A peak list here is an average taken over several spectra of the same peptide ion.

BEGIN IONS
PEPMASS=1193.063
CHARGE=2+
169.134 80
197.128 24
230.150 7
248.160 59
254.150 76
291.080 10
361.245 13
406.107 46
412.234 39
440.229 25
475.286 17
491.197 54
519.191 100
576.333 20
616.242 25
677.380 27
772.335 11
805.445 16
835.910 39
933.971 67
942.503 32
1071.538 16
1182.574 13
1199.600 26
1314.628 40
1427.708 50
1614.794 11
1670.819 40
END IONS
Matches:
  C(pyrocam)FDLPVGWLDQEHQTTNITK (prob. 99%)
Calculated monoisotopic mass: 2384.1107 Da; Protein: Prophage repressor CohE (cohE, P75974); Protein's organism: Escherichia coli
Peak identities: 169.134 internal PV-CO, 197.128 internal PV, 230.150 y2-H2O, 248.160 y2, 254.150 internal PVG, 291.080 b2, 361.245 y3, 406.107 b3, 440.229 internal PVGW, 475.286 y4, 491.197 a4, 519.191 b4, 576.333 y5, 616.242 b5, 677.380 y6, 772.335 b7, 805.445 y7, 835.910 y14++, 933.971 y16++, 942.503 y8, 1182.574 y10-NH3, 1199.600 y10, 1427.708 y12, 1670.819 y14

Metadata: This sample is of Escherichia coli origin. Method used for fragmentation: HCD.